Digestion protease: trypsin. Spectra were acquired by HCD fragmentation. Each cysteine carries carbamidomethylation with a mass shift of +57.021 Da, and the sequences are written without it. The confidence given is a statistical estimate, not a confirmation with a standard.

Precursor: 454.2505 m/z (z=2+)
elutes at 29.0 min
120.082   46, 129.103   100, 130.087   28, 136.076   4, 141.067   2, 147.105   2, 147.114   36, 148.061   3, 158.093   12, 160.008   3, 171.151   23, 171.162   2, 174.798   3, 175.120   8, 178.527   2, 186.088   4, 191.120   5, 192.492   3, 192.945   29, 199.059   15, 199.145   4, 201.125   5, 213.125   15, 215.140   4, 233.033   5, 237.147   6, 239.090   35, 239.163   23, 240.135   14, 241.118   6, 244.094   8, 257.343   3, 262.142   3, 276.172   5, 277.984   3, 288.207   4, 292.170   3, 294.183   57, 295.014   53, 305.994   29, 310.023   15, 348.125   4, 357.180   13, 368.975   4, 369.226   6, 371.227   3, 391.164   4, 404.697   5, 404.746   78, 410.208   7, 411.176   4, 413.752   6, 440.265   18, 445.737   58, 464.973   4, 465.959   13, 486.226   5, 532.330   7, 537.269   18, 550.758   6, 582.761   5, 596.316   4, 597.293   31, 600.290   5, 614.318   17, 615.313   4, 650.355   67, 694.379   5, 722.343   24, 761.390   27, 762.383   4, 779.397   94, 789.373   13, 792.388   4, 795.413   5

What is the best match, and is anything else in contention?
KELNEFK
Chance of being right: 98%

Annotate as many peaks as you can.
| m/z | ion |
|---|---|
| 129.103 | y_1-H2O |
| 779.397 | y_6 |
| 650.355 | y_5 |
| 445.737 | precursor-NH3(2+) |
| 294.183 | y_2 |
| 120.082 | imm. F |
| 147.114 | y_1 |
| 597.293 | b_5-NH3 |
| 130.087 | y_1-NH3 |
| 761.390 | b_6 |
| 537.269 | y_4 |
| 614.318 | b_5 |
| 240.135 | b_2-H2O |
| 357.180 | int. ELN |
| 244.094 | int. NE |
| 241.118 | b_2-NH3 |
| 276.172 | y_2-H2O |
| 486.226 | int. ELNE |
| 391.164 | int. NEF |
| 371.227 | b_3 |

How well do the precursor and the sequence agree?
From the calculated m/z, 454.2478, an error of +5.9 ppm follows.

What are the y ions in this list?
y1, y2, y4, y5 and y6.